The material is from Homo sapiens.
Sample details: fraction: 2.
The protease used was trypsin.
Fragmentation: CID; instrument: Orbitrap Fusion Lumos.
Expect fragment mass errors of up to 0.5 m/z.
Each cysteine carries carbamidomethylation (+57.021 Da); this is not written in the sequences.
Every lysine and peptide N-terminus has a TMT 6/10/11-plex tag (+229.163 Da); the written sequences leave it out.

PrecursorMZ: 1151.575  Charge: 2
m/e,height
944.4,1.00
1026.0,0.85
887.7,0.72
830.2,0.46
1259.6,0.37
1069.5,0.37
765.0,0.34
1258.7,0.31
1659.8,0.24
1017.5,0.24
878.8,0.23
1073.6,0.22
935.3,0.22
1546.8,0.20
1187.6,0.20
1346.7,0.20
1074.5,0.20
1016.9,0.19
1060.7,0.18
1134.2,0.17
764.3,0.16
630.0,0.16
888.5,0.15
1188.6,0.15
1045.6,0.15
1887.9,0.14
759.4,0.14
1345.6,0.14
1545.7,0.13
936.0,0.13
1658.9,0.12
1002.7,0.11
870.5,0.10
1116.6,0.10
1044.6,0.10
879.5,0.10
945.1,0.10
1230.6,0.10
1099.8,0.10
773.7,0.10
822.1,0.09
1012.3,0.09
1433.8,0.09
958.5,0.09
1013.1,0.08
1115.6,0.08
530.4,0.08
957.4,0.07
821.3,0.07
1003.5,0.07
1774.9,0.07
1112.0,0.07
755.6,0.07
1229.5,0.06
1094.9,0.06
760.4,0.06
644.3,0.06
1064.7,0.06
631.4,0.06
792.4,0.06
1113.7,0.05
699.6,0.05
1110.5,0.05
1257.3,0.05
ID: ATGATQQDANASSLLDIYSF
Probability: 99%
Formula: C97[13C]4H157N24[15N]O36 | Calculated monoisotopic mass: 2301.1328 Da | Bond coverage: 11 of 19 | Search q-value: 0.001 | From protein: Nucleolar and coiled-body phosphoprotein 1 (NOLC1, Q14978) | Peptide ends: one end was not made by the enzyme
Interpreted peaks:
mz,ion
887.7,b7
1258.7,b11
1073.6,b9
1187.6,b10
1188.6,b10 isotope
1045.6,a9
759.4,b6
1345.6,b12
1545.7,b14
1658.9,b15
1002.7,b8
870.5,y7 or b7-NH3
1044.6,y9
1230.6,a11
1115.6,y10
530.4,b4
957.4,y8
1003.5,b8 isotope
1229.5,y11
760.4,b6 isotope
644.3,y5
631.4,b5